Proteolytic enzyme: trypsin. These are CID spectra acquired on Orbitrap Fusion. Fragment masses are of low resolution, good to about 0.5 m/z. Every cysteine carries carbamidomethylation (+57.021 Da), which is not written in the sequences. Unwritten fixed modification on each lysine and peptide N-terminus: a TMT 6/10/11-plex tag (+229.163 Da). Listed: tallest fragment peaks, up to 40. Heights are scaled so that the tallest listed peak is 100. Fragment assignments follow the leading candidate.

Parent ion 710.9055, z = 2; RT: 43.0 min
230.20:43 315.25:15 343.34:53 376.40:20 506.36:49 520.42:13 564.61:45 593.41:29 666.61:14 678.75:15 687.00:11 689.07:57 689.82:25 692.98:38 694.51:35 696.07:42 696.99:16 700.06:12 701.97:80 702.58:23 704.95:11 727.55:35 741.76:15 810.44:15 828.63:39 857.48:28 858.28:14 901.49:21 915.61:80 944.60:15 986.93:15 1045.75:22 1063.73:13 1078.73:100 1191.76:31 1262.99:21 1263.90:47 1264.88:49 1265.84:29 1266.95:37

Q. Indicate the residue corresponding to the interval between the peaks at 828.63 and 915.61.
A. That is a gap of 86.98, so it matches serine (S) (residue mass 87.03).

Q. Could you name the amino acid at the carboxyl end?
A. That is lysine (K).

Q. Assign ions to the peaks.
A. 376.40 y1; 564.61 y3; 727.55 y4; 828.63 y5; 915.61 y6; 1078.73 y7; 343.34 b1; 506.36 b2; 593.41 b3; 694.51 b4; 857.48 b5; 944.60 b6; 1045.75 b7; 810.44 y5-H2O; 315.25 a1; 701.97 p-H2O(2+); 858.28 b5 M+1

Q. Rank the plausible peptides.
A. LYSTYSTK (0.99)

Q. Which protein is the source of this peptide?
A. Phosphatidylinositol-glycan-specific phospholipase D (Gpld1, O70362), residues 224 to 231.

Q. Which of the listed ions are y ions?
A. y1, y3, y4, y5, y6 and y7.